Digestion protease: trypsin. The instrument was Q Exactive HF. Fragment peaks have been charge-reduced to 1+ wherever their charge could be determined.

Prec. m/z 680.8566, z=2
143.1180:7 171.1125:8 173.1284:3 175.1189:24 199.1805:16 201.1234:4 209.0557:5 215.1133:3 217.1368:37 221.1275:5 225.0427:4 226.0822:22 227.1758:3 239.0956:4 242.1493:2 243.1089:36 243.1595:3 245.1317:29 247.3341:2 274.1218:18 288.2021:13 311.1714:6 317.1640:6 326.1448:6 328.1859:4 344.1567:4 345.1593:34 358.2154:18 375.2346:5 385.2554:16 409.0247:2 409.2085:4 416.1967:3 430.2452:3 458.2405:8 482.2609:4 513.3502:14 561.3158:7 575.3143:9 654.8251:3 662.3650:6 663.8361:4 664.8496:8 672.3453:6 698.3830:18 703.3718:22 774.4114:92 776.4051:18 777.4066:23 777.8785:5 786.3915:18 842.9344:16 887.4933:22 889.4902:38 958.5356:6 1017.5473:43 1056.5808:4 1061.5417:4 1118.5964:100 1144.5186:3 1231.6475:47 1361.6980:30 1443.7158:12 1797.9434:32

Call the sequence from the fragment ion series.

The neutral mass of the precursor (m/z 680.8566, 2+) is 1359.699 Da.

y ladder from the C-terminus, baseline water + proton = 19.018:
y1 175.1189: +156.1011 = R
y2 288.2021: +113.0832 = L/I
y4 561.3158: +273.1137 = a mass that would fit S + W
y5 662.3650: +101.0492 = T
y6 776.4051: +114.0401 = N
y7 889.4902: +113.0851 = L/I
y8 1017.5473: +128.0571 = Q
y9 1118.5964: +101.0491 = T
Interval from the last y ion to the full peptide (MH+): 242.11 = a mass that would fit E + L/I, or N + Q

b-ion series, N-terminus onward, starting at 1.007 (a proton):
b2 243.1089: +242.1016 = a mass that would fit N + Q
b3 344.1567: +101.0478 = T

Putting the steps together: <gap 242.1016>TQLNT<gap 273.1137>LR. This is not a full sequence. Each L may be isoleucine.

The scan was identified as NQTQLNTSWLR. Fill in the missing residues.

NQ accounts for the 242.1016 gap (calc. 242.102).
SW accounts for the 273.1137 gap (calc. 273.111).
Total: 1359.690 Da calculated, 1359.699 Da from the precursor.

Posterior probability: 0.90
Assignments:
mz,ion
1118.5964,y9
1017.5473,y8
889.4902,y7
243.1089,b2
175.1189,y1
226.0822,b2-NH3
776.4051,y6
288.2021,y2
561.3158,y4
326.1448,b3-H2O
672.3453,precursor-NH3^2
662.3650,y5
344.1567,b3
215.1133,a2